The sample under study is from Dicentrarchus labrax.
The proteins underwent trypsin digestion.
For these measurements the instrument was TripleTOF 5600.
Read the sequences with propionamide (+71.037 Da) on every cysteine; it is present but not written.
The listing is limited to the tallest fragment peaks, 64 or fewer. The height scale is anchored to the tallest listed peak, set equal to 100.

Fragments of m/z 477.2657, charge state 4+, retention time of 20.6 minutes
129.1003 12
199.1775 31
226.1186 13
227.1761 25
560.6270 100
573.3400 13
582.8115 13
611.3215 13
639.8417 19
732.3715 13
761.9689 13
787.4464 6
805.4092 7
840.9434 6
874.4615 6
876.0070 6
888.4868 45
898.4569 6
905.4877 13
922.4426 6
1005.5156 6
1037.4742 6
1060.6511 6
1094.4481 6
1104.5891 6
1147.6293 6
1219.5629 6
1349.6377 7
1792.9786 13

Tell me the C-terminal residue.
Arginine, written R.

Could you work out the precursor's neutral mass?
1905.034 Da, calculated as (m/z − 1.00728) × 4.

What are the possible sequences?
ILASDKNYITVDELRR, high, 99%

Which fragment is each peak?
560.63: y14+++
888.49: y7
199.18: a2
227.18: b2
639.84: y10++
573.34: y4
582.81: y9++
905.49: b8
1792.98: y15
787.45: y6
1147.63: y9-NH3

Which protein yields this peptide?
Alpha-actinin-3 (A0A8P4KFY8), residues 828 to 843 (other genes whose proteins hold it: 8).

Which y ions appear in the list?
y4, y6, y7, y9, y10, y14 and y15.

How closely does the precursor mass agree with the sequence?
The expected m/z is 477.2653, making the error +0.9 ppm.

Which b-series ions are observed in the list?
b2 and b8.